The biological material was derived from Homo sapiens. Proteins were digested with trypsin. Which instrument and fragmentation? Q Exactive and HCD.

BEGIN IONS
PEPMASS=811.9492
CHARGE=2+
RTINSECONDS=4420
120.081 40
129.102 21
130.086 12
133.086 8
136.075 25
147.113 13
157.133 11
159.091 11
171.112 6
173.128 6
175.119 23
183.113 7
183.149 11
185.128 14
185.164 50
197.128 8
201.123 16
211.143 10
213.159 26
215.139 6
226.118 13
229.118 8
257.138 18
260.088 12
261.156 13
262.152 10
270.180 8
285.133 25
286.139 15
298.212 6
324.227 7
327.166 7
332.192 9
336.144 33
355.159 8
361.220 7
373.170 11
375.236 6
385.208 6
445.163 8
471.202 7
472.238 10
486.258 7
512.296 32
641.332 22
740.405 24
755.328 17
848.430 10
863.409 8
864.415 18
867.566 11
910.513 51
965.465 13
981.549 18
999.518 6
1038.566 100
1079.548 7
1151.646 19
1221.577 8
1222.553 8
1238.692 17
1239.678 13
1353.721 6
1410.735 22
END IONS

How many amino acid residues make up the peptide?
Residue count: 16.

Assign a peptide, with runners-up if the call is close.
VLGDSLGAGIVEHLSR
Est. probability: 0.99

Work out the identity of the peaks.
175.119 (y1), 262.152 (y2), 375.236 (y3), 512.296 (y4), 641.332 (y5), 740.405 (y6), 910.513 (y8), 981.549 (y9), 1038.566 (y10), 1151.646 (y11), 1238.692 (y12), 1353.721 (y13), 1410.735 (y14), 213.159 (b2), 270.180 (b3), 385.208 (b4), 472.238 (b5), 185.164 (a2), 171.112 (int(LG)), 173.128 (int(SL-CO)), 183.113 (int(SL-H2O)), 201.123 (int(SL)), 229.118 (int(VE)), 260.088 (int(GDS)), 286.139 (int(LGD)), 373.170 (int(LGDS))

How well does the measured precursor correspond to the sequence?
By calculation the m/z is 811.9467, which means an error of +3.1 ppm.